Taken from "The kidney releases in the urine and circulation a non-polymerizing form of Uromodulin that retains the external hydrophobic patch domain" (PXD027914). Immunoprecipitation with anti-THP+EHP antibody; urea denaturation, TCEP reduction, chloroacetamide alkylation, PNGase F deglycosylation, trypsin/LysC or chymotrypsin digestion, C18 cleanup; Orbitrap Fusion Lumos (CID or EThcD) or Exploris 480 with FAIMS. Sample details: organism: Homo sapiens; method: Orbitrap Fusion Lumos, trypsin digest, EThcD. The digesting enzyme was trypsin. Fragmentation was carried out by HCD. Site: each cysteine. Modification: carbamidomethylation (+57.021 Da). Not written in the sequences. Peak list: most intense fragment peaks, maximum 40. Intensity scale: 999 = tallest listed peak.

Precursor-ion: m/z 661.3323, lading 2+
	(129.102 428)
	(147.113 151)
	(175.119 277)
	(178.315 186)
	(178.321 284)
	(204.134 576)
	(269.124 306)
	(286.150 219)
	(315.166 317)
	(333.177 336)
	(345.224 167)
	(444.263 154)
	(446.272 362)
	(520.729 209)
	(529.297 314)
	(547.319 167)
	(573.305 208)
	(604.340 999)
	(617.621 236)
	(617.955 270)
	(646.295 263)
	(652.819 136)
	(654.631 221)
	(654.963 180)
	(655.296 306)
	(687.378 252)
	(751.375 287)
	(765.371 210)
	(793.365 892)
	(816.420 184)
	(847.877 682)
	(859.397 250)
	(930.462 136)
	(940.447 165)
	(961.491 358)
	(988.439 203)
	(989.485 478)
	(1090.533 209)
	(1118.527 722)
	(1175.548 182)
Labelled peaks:
- 129.102: y1-H2O
- 147.113: y1
- 204.134: y2
- 315.166: y3-H2O
- 333.177: y3
- 529.297: y5
- 646.295: b5
- 652.819: p-NH3++
- 765.371: a6
- 793.365: b6
- 961.491: a8
- 989.485: b8
- 1090.533: a9
- 1118.527: b9
- 1175.548: b10
Best candidate: RVETCFPVEGK [98%]
PTMs: only the fixed ones
Precursor error: +0.3 ppm
Explained intensity: 45%
Cleavages seen: 5 of 10
Measured neutral mass: 1320.650 Da